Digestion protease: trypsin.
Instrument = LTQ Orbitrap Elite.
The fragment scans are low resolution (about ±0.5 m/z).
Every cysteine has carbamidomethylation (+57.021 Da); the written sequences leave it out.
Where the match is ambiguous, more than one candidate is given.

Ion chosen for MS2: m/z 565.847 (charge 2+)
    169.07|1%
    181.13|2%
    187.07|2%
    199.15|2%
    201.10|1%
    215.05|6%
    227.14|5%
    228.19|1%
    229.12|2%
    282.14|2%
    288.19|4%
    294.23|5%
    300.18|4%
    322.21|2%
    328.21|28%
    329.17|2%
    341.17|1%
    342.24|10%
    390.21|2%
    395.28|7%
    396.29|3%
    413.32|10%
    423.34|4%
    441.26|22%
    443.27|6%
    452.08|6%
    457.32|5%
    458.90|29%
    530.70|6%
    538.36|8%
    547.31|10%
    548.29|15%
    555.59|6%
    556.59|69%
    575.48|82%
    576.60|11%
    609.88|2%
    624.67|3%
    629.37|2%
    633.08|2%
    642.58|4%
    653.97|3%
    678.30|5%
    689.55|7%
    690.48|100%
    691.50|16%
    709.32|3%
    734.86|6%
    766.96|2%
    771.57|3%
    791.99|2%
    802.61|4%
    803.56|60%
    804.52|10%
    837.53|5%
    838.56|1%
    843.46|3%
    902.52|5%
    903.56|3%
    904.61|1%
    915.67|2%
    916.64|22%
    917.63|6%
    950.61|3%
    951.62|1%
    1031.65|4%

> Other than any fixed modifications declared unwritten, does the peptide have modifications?
Yes. Modification entry: a heavy SILAC label on R10.

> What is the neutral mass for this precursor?
Taking the proton mass 1.00728 off the m/z and then multiplying by 2 gives 1129.679 Da.

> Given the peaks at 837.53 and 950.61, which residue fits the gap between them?
Here the gap is 113.08, a match for leucine or isoleucine (L/I) with its residue mass of 113.08.

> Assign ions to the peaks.
181.13 (y1), 294.23 (y2), 575.48 (y5), 690.48 (y6), 803.56 (y7), 916.64 (y8), 458.90 (y8^2+), 1031.65 (y9), 215.05 (b2), 328.21 (b3), 441.26 (b4), 837.53 (b8), 950.61 (b9), 423.34 (b4-18), 538.36 (b5-18), 300.18 (a3), 413.32 (a4), 556.59 (precursor-18^2+), 576.60 (y5 M+1), 691.50 (y6 M+1), 804.52 (y7 M+1), 838.56 (b8 M+1), 917.63 (y8 M+1), 951.62 (b9 M+1)

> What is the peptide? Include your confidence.
VDILDPALLR[+6.0201]
ID confidence: high, 99%
Competing matches: none found

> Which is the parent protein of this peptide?
26S proteasome regulatory subunit 6A (PSMC3, P17980), residues 335 to 344.

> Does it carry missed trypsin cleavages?
No site was missed.

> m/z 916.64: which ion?
The m/z 916.64 peak is y8, meaning the last 8 residues (ILDPALLR), charge 1+.

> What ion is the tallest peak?
The peak at m/z 690.48 comes from y6, that is, the last 6 residues (DPALLR), charge 1+.